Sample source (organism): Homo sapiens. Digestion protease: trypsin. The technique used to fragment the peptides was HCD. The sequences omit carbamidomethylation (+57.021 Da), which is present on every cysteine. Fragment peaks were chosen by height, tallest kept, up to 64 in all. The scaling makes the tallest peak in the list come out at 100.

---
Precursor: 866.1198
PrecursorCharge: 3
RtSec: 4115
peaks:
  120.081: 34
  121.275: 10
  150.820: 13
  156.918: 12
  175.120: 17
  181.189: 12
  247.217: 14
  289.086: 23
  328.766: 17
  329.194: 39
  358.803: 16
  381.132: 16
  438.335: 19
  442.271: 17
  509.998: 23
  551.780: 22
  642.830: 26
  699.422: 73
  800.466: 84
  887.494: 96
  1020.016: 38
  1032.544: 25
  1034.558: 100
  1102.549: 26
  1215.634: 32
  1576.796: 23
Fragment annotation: y1 at 175.120; y3 at 329.194; y4 at 442.271; y7 at 699.422; y8 at 800.466; y9 at 887.494; y10 at 1034.558; b10 at 1102.549; b10++ at 551.780; b11 at 1215.634; b12-H2O++ at 642.830; imm. F at 120.081
Potential peptides:
1) FNQDLDKVAAISLM(+15.99)FSTGSLIGPR, fairly high
PTMs: oxidation on M14
Elemental formula: C115H186N30O36S
Mass error: +0.3 ppm
Intensity explained: 68%
Protein match: Lipase member H (LIPH, Q8WWY8)
Position in protein: 382-405
Precursor neutral mass: 2595.338 Da
Order taken from the database: F1-A10, S12-M14, G18-L20, G22-P23